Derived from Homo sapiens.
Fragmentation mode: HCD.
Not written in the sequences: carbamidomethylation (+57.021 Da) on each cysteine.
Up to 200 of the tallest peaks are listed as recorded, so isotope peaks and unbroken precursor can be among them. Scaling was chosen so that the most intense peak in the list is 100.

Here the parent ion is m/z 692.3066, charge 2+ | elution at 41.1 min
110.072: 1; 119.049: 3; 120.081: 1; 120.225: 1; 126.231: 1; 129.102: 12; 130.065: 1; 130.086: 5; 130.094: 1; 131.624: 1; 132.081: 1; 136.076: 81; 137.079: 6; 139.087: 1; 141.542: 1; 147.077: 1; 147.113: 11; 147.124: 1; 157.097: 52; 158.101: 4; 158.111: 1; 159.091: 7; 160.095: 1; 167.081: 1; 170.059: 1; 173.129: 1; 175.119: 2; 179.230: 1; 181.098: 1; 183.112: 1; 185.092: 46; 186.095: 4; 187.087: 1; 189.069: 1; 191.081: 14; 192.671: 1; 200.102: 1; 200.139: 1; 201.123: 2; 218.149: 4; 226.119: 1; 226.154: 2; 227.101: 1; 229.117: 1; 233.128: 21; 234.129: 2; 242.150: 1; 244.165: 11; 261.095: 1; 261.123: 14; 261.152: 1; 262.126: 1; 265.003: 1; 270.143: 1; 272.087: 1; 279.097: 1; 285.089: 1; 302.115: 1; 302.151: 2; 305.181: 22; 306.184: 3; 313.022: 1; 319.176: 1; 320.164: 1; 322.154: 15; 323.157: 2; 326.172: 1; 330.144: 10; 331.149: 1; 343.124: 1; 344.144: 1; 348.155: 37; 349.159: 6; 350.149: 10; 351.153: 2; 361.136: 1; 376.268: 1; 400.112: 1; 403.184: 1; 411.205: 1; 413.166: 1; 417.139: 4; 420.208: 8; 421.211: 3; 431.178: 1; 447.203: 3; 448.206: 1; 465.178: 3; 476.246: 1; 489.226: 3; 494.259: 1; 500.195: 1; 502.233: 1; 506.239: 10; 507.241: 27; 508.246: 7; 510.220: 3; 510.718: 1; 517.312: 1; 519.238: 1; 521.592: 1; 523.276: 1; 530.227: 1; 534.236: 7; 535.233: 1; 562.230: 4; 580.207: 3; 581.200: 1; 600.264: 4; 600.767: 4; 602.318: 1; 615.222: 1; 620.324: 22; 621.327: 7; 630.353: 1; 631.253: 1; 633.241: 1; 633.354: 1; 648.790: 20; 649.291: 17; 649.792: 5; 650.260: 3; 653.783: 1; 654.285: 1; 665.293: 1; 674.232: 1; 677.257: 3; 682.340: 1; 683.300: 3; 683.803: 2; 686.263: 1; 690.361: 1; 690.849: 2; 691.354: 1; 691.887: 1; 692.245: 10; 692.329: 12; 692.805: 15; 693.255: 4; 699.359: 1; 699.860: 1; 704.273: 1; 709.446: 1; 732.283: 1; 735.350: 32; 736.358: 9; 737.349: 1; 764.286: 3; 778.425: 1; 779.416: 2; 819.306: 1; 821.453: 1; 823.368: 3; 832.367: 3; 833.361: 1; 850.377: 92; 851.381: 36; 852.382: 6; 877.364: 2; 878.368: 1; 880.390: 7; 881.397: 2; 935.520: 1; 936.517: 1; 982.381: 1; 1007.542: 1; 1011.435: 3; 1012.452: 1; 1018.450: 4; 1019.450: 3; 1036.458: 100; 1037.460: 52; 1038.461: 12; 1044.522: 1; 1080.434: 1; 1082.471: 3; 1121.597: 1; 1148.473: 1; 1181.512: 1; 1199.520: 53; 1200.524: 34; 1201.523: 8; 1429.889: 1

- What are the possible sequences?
  SPYWDDISDSAK
Confidence: very strong

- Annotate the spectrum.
  y1 at 147.113; y2 at 218.149; y3 at 305.181; y4 at 420.208; y5 at 507.241; y6 at 620.324; y7 at 735.350; y8 at 850.377; y9 at 1036.458; y10 at 1199.520; y10²⁺ at 600.264; y11²⁺ at 648.790; b2 at 185.092; b3 at 348.155; b4 at 534.236; b6 at 764.286; b7 at 877.364; y1-H2O at 129.102; y1-NH3 at 130.086; y2-H2O at 200.139; y2-NH3 at 201.123; y4-NH3 at 403.184; y5-H2O at 489.226; y6-H2O at 602.318; y6-NH3²⁺ at 302.151; y8-H2O at 832.367; y9-H2O at 1018.450; y9-NH3²⁺ at 510.220; y10-H2O at 1181.512; b2-H2O at 167.081; b3-H2O at 330.144; b5-H2O at 631.253; a2 at 157.097; a4 at 506.239; parent-H2O²⁺ at 683.300; internal DI at 229.117; internal PY-CO at 233.128; internal PY at 261.123; internal WD at 302.115; internal YW-CO at 322.154; internal DDI at 344.144; internal YW at 350.149; internal SDSA at 361.136; internal WDD at 417.139; internal DDIS at 431.178; internal PYW at 447.203; internal YWD at 465.178; internal WDDI at 530.227; internal PYWD at 562.230; internal YWDD at 580.207; internal PYWDD at 677.257; imm(Y) at 136.076; imm(W) at 159.091; imm(Y) M+1 at 137.079; a2 M+1 at 158.101; imm(W) M+1 at 160.095; b2 M+1 at 186.095; internal PY-CO M+1 at 234.129; internal PY M+1 at 262.126; y3 M+1 at 306.184; internal YW-CO M+1 at 323.157; b3-H2O M+1 at 331.149; b3 M+1 at 349.159; internal YW M+1 at 351.153; y4 M+1 at 421.211; internal PYW M+1 at 448.206; y5 M+1 at 508.246; y9-NH3²⁺ M+1 at 510.718; y10²⁺ M+1 at 600.767; y6 M+1 at 621.327; y11²⁺ M+1 at 649.291; y11²⁺ M+2 at 649.792; parent-H2O²⁺ M+1 at 683.803; y7 M+1 at 736.358; y8 M+1 at 851.381; y8 M+2 at 852.382; b7 M+1 at 878.368; y9-H2O M+1 at 1019.450; y9 M+1 at 1037.460; y9 M+2 at 1038.461; y10 M+1 at 1200.524; y10 M+2 at 1201.523

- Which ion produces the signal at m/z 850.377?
  m/z 850.377 is labelled y8, which refers to the last 8 residues (DDISDSAK), charge 1+.

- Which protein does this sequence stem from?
  Calcium/calmodulin-dependent protein kinase type 1 (CAMK1, Q14012), residues 239 to 250; the same sequence is also encoded elsewhere (other genes: 1).

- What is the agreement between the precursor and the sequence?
  Calculation gives m/z 692.3068, hence an error of -0.3 ppm.